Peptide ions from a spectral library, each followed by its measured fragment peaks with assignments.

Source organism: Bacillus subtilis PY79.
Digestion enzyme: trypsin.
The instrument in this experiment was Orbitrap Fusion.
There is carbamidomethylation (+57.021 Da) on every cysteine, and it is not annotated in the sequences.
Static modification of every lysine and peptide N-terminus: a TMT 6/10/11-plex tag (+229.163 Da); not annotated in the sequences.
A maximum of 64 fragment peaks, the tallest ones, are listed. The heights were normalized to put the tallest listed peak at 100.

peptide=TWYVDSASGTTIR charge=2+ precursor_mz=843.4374
120.081	23	?
158.093	6	y1-NH3
175.119	21	y1
176.160	8	?
188.160	6	?
230.171	38	intact tag
259.267	100	?
263.139	5	?
287.192	5	?
288.135	7	?
303.224	10	a1
317.203	13	?
331.219	17	b1
371.168	6	?
452.272	8	?
480.267	19	?
489.304	6	a2
517.299	10	b2
537.289	5	?
553.320	11	?
581.315	22	?
587.430	4	?
601.344	11	?
652.368	6	a3
680.363	15	b3
715.388	4	?
748.398	4	?
774.412	5	y8-H2O
779.434	8	b4
792.424	34	y8
816.435	11	?
830.523	11	?
894.459	15	b5
907.451	7	y9
929.602	6	?
945.483	7	?
957.592	11	?
981.490	4	b6
1006.519	10	y10
1032.511	15	?
1057.654	10	?
1085.648	24	?
1103.546	10	?
1144.687	7	?
1154.664	11	?
1169.584	9	y11
1172.684	46	?
1215.725	12	?
1225.709	12	?
1243.720	46	?
1250.616	6	?
1286.761	6	?
1297.739	6	?
1314.747	39	?
1355.663	10	y12
1371.779	29	?
1388.805	16	?
1456.713	4	?
1471.842	7	?
1499.836	23	?
1510.734	4	?
1527.745	20	?
1556.856	15	?
1573.886	13	?
Probability correct: 0.99

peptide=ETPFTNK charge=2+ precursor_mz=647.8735
110.072	3	?
136.076	3	?
158.136	1	?
175.119	1	?
176.160	4	?
188.160	4	?
217.134	1	?
230.171	30	intact tag
248.182	6	?
259.265	100	?
313.245	1	?
317.259	1	?
331.219	7	a1
359.214	15	b1
376.277	9	y1
416.236	2	?
432.267	5	a2
444.303	1	?
460.262	9	b2
473.294	1	y2-NH3
473.330	3	?
490.320	5	y2
530.351	3	?
531.336	4	?
591.368	6	y3
676.389	2	a4
677.357	2	?
704.384	2	b4
738.437	3	y4
742.432	4	?
777.437	1	a5
805.432	2	b5
817.478	1	y5-H2O
835.490	16	y5
892.510	2	?
919.474	2	b6
920.462	1	?
936.537	5	y6
937.488	2	?
1065.580	3	?
1092.587	3	?
1118.602	2	?
1119.595	7	?
1136.611	26	?
1250.720	4	?
1276.716	2	?
Probability correct: 0.99

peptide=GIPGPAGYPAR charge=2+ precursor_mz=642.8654
110.072	4	?
136.076	11	Imm-Y
141.102	4	PA-CO internal
150.109	6	?
155.082	3	PG internal
158.093	3	y1-NH3
169.098	5	PA internal
175.119	17	y1
176.160	4	?
186.124	3	?
188.160	4	?
226.119	3	GPA internal
229.130	3	y2-NH3
230.171	27	intact tag
248.181	5	?
259.197	10	a1
259.264	100	?
283.177	3	?
287.192	59	b1
323.173	6	PGPA internal
326.183	17	y3-NH3
326.206	3	?
343.210	8	y3
361.188	5	?
366.197	3	y7²⁺
372.282	52	a2
376.277	5	?
380.194	9	PGPAG internal
389.183	3	PAGY internal
397.220	2	?
400.277	39	b2
418.209	2	?
446.205	3	?
447.314	2	?
489.246	3	y4-NH3
506.277	3	y4
515.263	20	?
543.258	17	PGPAGY internal
554.352	16	b4
563.294	5	y5
621.384	2	?
634.334	4	y6
694.448	3	a6
711.348	4	?
722.443	5	b6
728.379	3	?
731.385	5	y7
751.468	2	a7
762.398	2	?
771.383	2	y8-NH3
779.463	19	b7
788.407	14	y8
794.389	2	?
825.427	3	?
868.433	10	y9-NH3
885.459	96	y9
914.531	9	a8
942.526	13	b8
998.543	5	y10
1055.564	13	?
1082.621	2	?
1109.580	13	?
1111.602	2	?
1126.598	82	?
Probability correct: 0.99

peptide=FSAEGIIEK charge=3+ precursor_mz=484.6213
102.055	4	Imm-E
110.071	3	?
120.081	5	Imm-F
136.076	2	?
143.118	2	?
175.119	2	?
176.160	3	?
188.160	2	?
215.139	3	IE-CO internal
229.167	1	?
230.170	27	intact tag
243.134	1	IE internal
248.181	4	?
259.271	62	?
315.260	1	?
317.176	1	?
331.219	2	?
349.245	3	a1
359.250	1	y1-NH3
376.277	47	y1
377.239	9	b1
386.261	2	?
402.256	2	?
425.210	1	?
436.277	2	a2
446.261	3	b2-H2O
455.282	1	?
464.272	16	b2
475.346	2	?
477.324	2	?
487.309	13	y2-H2O
489.361	2	?
503.304	1	?
504.316	2	?
505.320	63	y2
507.314	7	a3
517.299	3	b3-H2O
523.346	1	?
535.309	23	b3
601.408	1	?
618.404	32	y3
636.357	9	a4
664.352	35	b4
677.383	1	?
693.379	5	a5
703.364	3	b5-H2O
720.374	2	?
721.374	100	b5
749.540	1	?
778.488	4	?
788.452	1	?
806.464	17	a6
834.459	14	b6
887.551	3	?
915.549	4	?
1200.680	1	?
Probability correct: 0.99